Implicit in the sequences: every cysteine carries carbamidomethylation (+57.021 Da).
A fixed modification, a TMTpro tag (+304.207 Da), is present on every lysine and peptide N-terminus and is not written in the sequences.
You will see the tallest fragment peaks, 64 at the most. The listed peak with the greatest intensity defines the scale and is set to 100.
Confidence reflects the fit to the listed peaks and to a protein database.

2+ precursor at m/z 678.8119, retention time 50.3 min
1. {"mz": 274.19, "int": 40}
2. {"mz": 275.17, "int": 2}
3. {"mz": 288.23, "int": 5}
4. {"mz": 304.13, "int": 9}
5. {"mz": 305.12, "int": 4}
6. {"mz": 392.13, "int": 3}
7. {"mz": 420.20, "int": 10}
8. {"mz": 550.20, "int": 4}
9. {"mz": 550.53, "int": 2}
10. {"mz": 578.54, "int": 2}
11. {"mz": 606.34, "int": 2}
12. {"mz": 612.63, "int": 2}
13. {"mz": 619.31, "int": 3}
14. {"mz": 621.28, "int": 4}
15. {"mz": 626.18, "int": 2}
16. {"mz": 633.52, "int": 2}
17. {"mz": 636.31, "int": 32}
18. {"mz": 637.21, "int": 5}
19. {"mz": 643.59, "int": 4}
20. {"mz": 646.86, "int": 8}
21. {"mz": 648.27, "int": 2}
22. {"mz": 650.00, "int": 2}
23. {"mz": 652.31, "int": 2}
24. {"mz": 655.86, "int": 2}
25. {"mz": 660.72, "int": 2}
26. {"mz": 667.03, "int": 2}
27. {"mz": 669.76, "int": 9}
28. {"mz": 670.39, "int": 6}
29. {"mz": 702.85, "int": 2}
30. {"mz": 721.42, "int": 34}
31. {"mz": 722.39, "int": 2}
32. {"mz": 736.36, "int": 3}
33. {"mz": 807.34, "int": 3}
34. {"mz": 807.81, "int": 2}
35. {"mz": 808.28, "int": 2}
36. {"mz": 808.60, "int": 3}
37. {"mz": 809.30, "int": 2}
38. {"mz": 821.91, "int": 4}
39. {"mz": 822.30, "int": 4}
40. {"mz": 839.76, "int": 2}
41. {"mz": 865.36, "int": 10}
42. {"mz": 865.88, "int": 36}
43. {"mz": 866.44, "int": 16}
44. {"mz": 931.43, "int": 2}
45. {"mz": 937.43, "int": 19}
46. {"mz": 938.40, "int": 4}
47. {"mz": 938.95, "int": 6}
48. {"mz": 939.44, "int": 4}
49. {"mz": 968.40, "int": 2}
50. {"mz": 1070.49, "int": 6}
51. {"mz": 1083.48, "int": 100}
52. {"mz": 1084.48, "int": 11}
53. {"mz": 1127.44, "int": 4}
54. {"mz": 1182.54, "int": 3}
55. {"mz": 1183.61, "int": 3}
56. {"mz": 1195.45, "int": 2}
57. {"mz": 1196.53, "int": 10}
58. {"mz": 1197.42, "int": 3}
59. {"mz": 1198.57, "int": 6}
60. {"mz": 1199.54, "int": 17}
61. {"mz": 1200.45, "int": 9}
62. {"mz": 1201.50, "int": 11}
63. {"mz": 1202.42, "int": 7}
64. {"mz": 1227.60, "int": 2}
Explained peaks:
- 274.19: y2 +VR
- 636.31: y5 +SCD
- 937.43: y7 +WD
- 420.20: b1 +D
- 606.34: b2 +W
- 721.42: b3 +D
- 968.40: b5 +SC
- 1083.48: b6 +D
- 1182.54: b7 +V
- 619.31: y5-NH3
- 669.76: prec-H2O^2
- 637.21: y5 isotope
- 722.39: b3 isotope
- 938.40: y7 isotope
- 1084.48: b6 isotope
Best hit: DWDSCDVR
How sure: firm
Other contenders: none found
Modifications: only the fixed ones
Precursor error: -0.6 ppm
Cleavages seen: 6 of 7
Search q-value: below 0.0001
Protein: Fe-S oxidoreductase (KY5_2719c, A0A291Q8C2)
Residues: 34-41
Organism: Streptomyces formicae
Residues whose order the peaks leave open: S4-C5

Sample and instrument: Sample from Streptomyces formicae. Sample details: material: whole-cell biomass; medium: SFM agar; time: 5 days growth. Proteins were cut into peptides with trypsin. Mass spectrometer: Orbitrap Eclipse. Fragmentation method: CID. Expect fragment mass errors of up to 0.5 m/z.